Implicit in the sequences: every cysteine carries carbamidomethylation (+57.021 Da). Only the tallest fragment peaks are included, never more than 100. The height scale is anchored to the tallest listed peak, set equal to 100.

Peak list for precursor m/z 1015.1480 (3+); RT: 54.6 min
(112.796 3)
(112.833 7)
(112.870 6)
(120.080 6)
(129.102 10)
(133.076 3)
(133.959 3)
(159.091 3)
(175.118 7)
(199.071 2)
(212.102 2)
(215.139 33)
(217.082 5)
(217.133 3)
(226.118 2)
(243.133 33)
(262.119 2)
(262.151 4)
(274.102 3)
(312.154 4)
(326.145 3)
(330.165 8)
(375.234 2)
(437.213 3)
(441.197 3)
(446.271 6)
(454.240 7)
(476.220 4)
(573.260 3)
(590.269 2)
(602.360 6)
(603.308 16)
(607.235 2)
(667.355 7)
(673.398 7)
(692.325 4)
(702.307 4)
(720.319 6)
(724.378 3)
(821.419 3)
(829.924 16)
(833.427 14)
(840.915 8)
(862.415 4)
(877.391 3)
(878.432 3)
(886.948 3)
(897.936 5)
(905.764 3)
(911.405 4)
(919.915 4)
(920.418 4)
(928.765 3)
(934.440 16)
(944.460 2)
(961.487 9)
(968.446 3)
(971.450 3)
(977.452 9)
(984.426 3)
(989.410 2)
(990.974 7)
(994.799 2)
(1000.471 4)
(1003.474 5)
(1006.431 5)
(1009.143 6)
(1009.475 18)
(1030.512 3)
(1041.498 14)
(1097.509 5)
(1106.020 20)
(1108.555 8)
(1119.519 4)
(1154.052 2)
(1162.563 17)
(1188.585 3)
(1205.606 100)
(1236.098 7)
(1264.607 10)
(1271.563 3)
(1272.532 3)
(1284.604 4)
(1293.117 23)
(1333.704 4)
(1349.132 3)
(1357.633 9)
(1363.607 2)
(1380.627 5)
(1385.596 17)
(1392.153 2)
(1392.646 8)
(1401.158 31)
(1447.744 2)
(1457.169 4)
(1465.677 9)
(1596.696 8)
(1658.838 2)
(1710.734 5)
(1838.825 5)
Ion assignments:
mz,ion
120.080,immonium F
159.091,immonium W
175.118,y_1
199.071,int. ES-18
212.102,int. NP
215.139,a_2
217.082,int. ES
243.133,b_2
262.119,int. GGF
262.151,y_2
274.102,int. SEG
312.154,b_3-18
326.145,int. NPN
330.165,b_3
375.234,y_3
441.197,b_4-18
446.271,y_4
454.240,int. PNNK
602.360,y_6
603.308,y_11^2
667.355,y_12^2
673.398,y_7
692.325,a_7
702.307,b_7-18
720.319,b_7
724.378,y_13^2
829.924,y_15^2
833.427,y_8
878.432,y_16-17^2
886.948,y_16^2
911.405,b_16-17^2
919.915,b_16^2
920.418,b_16^2 iso1
934.440,y_25^3
944.460,y_9-17
961.487,y_9
968.446,b_17^2
977.452,y_26^3
984.426,b_9
1009.143,parent-18^3
1009.475,parent-17^3
1030.512,y_18^2
1108.555,y_10
1154.052,y_20-17^2
1162.563,y_20^2
1188.585,y_11-17
1205.606,y_11
1236.098,y_21^2
1264.607,y_22^2
1271.563,b_11
1284.604,y_23-17^2
1293.117,y_23^2
1333.704,y_12
1349.132,y_24-17^2
1357.633,y_24^2
1385.596,b_12
1392.153,y_25-18^2
1392.646,y_25-17^2
1401.158,y_25^2
1447.744,y_13
1457.169,y_26-17^2
1465.677,y_26^2
1596.696,b_14
1658.838,y_15
1710.734,b_15
1838.825,b_16
First choice: IESEGGFIETWNPNNKPFQCAGVALSR + a sodium ion in place of a proton (+21.982 Da) (site open) (prob. 90%)

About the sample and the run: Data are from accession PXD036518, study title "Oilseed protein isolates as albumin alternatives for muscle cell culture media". Experimental condition: organism: Glycine max; material: soybean protein isolate; extract: alkaline extraction, acid precipitation, soluble at pH 7.2, ultrafiltration 3 kDa. Cleaved with trypsin. Instrument: Orbitrap Exploris 480; fragmentation: HCD.